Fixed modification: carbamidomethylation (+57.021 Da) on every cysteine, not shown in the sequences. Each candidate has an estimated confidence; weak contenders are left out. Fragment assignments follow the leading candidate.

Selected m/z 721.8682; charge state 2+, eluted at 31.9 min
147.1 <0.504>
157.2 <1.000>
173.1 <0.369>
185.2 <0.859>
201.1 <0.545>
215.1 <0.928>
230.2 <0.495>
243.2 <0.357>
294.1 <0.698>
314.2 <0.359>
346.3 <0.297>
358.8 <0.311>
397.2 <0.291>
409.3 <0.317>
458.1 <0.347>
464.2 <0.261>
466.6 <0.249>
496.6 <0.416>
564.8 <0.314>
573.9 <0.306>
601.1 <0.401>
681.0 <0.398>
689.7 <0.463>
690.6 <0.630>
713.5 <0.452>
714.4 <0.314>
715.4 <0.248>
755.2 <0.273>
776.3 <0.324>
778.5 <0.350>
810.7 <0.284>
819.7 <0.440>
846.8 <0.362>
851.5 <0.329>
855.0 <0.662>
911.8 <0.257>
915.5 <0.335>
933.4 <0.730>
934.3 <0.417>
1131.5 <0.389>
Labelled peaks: y1 +K (147.1), y2 +M[Oxidation] (294.1), y3 +D (409.3), y7 (778.5), y8 +H (915.5), y11^2 +ATL (601.1), b2 +Q[Deamidated]I (243.2), b3 +A (314.2), b4-18 (397.2), a2 (215.1)
Assignment: Q[Deamidated]IATLHAQVADM[Oxidation]K (99%)
Molecular formula: C61H103N17O21S
Calculated monoisotopic mass: 1441.7235 Da
Precursor error: -1.2 ppm
Bonds covered: 7 of 12
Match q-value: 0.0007
From protein: Myosin-9 (MYH9, P35579)
Position in protein: 1358-1370
Protein's organism: Homo sapiens
Precursor neutral mass: 1441.722 Da

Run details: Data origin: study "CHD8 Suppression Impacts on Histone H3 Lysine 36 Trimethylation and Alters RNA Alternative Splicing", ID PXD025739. In terms of species, the sample is from Homo sapiens. Recorded for this sample: strain: iPSC-derived neural progenitor line GM8330-8; material: nuclear fraction; treatment: CHD8 immunoprecipitation (antibody NB100-60418, C-terminal); extract: co-immunoprecipitate, in-gel trypsin digest. Cleavage enzyme: trypsin. Acquired on Orbitrap Fusion with HCD. Expect fragment mass errors of up to 0.5 m/z.